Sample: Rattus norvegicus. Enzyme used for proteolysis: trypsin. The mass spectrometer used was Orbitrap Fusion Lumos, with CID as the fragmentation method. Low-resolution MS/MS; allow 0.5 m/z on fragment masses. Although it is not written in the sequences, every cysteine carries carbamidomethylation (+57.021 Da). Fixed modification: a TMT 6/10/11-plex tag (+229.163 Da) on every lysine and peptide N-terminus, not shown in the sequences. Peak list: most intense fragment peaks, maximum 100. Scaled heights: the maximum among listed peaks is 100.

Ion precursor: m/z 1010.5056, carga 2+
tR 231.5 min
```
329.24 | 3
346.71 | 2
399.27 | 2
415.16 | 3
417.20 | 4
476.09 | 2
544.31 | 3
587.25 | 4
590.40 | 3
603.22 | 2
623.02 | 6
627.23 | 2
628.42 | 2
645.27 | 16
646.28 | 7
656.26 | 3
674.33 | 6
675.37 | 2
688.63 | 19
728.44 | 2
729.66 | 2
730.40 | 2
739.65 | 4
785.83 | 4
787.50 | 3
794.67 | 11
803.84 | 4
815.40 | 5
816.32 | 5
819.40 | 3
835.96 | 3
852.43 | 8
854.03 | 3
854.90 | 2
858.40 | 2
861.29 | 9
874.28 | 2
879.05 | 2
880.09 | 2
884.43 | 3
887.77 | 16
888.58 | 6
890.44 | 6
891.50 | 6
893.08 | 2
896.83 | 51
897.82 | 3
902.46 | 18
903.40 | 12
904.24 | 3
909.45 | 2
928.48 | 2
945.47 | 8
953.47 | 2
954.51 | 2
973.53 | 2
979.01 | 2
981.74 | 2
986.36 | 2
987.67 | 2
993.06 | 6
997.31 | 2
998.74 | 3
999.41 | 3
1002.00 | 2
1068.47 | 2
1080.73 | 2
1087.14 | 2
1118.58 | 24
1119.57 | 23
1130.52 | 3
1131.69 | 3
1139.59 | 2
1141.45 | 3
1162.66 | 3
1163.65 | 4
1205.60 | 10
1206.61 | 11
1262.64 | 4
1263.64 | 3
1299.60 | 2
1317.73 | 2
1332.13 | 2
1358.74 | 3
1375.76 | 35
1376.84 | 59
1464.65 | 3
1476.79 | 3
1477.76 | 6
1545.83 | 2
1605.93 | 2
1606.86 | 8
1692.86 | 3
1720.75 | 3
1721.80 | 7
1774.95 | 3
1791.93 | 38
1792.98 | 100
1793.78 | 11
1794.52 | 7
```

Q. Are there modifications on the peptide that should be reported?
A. Nope.

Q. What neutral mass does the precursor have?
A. Result 2018.997 Da; calc: (m/z − 1.00728) × 2.

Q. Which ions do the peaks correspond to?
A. y4 (415.16), y5 +E (544.31), y6 +T (645.27), y8 +GI (815.40), y9 +S (902.46), y11 +DL (1130.52), b1 +V (329.24), b3 +FN (590.40), b5 +ND (819.40), b6 +A (890.44), b8 +DL (1118.58), b9 +S (1205.60), b10 +G (1262.64), b11 +I (1375.76), b12 +T (1476.79), b13 +E (1605.93), b14 +D (1720.75), b15 +A (1791.93), y9-H2O (884.43), b11-NH3 (1358.74), a14 (1692.86), y6 13C (646.28), y9 13C (903.40), b10 13C (1263.64)

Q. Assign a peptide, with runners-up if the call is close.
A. VFNNDADLSGITEDAPL (prob. 0.99)

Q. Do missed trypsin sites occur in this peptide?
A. No missed sites.

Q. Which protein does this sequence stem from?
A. Alpha-1-antiproteinase (Serpina1, P17475), residues 329 to 345.

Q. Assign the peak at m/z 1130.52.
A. m/z 1130.52 is due to y11, that is, the last 11 residues (DLSGITEDAPL), charge 1+.